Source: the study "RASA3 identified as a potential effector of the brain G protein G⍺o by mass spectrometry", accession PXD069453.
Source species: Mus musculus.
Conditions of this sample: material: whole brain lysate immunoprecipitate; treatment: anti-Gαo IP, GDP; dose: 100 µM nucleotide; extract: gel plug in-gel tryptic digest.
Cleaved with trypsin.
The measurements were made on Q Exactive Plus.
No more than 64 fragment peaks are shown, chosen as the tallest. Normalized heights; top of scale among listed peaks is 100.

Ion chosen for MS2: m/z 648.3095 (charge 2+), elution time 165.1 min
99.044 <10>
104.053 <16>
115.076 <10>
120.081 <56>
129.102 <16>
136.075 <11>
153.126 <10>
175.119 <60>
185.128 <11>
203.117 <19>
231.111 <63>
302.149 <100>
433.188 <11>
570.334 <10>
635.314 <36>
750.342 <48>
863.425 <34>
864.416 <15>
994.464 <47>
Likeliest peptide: [Delta:H(2)C(2)]-FGAMLDMLTDR
Posterior probability: 85%
PTMs: an acetaldehyde adduct on the N-terminus | Error: -0.4 ppm | Explained intensity: 84% | Bonds covered: 6 of 10 | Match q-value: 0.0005 | Species: Mus musculus | Stretches of unproven order: F1-G2, M7-D10
Ion assignments: 175.12: y1, 635.31: y5, 750.34: y6, 863.43: y7, 994.46: y8, 231.11: b2, 302.15: b3, 433.19: b4, 203.12: a2, 104.05: imm M, 120.08: imm F